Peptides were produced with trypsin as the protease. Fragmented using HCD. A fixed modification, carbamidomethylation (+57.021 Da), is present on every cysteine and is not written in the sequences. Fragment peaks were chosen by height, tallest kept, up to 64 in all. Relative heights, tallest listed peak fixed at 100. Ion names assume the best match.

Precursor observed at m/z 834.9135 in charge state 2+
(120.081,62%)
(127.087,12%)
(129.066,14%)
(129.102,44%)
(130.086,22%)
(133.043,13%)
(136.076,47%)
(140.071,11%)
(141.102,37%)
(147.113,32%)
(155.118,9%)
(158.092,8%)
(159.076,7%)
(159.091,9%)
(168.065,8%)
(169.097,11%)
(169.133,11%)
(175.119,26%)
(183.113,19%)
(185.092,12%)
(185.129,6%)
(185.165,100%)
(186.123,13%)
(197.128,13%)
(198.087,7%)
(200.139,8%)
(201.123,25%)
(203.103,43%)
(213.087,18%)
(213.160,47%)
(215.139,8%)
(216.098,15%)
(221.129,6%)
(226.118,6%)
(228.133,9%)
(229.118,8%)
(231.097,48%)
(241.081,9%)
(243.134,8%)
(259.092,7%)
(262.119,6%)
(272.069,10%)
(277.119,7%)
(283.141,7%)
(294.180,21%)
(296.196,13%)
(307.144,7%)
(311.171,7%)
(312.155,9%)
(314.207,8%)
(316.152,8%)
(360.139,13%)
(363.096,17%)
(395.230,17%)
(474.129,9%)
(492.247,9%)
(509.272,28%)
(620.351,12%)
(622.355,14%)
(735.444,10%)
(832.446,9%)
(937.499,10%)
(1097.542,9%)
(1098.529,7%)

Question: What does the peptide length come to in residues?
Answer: It contains 14 residues.

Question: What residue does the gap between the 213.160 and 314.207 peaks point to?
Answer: The gap is 101.047, which matches threonine (T), residue mass 101.048.

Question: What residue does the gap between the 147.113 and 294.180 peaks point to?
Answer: Gap 147.067: phenylalanine (F), residue mass 147.068.

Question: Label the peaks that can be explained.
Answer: y1 +K = 147.113, y2 +F = 294.180, y3 +T = 395.230, y4 +N = 509.272, y5 +L = 622.355, y6 +L = 735.444, y8 +SD = 937.499, b2 +LV = 213.160, b3 +T = 314.207, y1-18 = 129.102, y1-17 = 130.086, y4-17 = 492.247, b3-18 = 296.196, a2 = 185.165, SDL internal = 316.152, TEE internal = 360.139, CSD internal = 363.096, immonium F = 120.081, immonium C(cam) = 133.043

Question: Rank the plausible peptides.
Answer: LVTEECSDLLNTFK
Confidence in the match: high, 99%

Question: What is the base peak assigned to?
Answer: The ion a2 accounts for m/z 185.165: the first 2 residues (LV), charge 1+, minus CO.

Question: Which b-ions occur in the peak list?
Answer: b2 and b3.

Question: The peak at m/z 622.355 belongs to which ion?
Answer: Ion: y5. m/z: 622.355. Corresponds to the last 5 residues (LNTFK), charge 1+.

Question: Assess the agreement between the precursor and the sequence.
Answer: Error in ppm: +2.9 (calculated m/z 834.9111).